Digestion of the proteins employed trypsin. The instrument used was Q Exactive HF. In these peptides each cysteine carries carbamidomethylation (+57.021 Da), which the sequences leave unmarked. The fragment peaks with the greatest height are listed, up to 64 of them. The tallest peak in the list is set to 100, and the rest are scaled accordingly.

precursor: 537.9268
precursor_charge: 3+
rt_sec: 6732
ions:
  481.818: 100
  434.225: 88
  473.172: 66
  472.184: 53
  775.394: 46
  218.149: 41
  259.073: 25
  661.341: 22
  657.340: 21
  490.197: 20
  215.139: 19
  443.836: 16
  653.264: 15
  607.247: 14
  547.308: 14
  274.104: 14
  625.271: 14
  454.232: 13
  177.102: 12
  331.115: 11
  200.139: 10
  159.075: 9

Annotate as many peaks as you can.
218.149 -> y2+ +AK; 434.225 -> y4+ +SE; 547.308 -> y5+ +L; 775.394 -> y7+ +NN; 490.197 -> b4+; 653.264 -> b5+ +Y; 200.139 -> y2-H2O+; 259.073 -> b2-NH3+; 472.184 -> b4-H2O+; 473.172 -> b4-NH3+

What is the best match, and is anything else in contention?
QM(+15.99)VDYLANNLSEAK
Estimated probability: 99%

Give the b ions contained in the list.
b4 and b5.

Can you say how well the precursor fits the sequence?
Since the calculated m/z is 537.9276, the error works out to -1.5 ppm.

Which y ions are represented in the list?
y2, y4, y5 and y7.

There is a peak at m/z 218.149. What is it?
The ion y2+ accounts for m/z 218.149: the last 2 residues (AK), charge 1+.